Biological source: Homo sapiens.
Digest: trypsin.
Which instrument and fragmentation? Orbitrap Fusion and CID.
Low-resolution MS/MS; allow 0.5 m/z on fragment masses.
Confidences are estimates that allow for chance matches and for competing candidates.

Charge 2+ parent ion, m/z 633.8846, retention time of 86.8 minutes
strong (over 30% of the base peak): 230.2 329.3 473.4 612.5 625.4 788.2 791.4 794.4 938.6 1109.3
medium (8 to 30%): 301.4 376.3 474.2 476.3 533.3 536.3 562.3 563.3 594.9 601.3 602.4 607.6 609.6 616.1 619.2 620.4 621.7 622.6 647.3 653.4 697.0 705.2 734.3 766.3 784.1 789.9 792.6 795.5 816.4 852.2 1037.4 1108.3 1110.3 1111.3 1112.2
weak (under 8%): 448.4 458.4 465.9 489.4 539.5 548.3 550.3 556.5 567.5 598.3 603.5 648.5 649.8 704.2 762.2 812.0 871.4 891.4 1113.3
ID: (tmt)-VFGNFPK(tmt) [almost certain]
Modified residues: a TMT 6/10/11-plex tag on the N-terminus and a TMT 6/10/11-plex tag on K7 | Molecular formula: C56[13C]8H97N11[15N]2O13 | Mass error: +0.7 ppm | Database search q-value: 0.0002 | Source protein: Glypican-3 (GPC3, P51654) | Protein positions: 207-213 | Residues the ladder does not order: none
Fragment ions:
m/z 938.6: y6
m/z 473.4: y2
m/z 794.4: b5
m/z 791.4: y5
m/z 329.3: b1
m/z 647.3: b4
m/z 376.3: y1
m/z 476.3: b2
m/z 301.4: a1
m/z 620.4: y3
m/z 792.6: y5 isotope
m/z 734.3: y4
m/z 602.4: y3-H2O
m/z 474.2: y2 isotope
m/z 533.3: b3
m/z 795.5: b5 isotope
m/z 648.5: b4 isotope
m/z 448.4: a2
m/z 458.4: b2-H2O
m/z 603.5: y3-H2O isotope
m/z 891.4: b6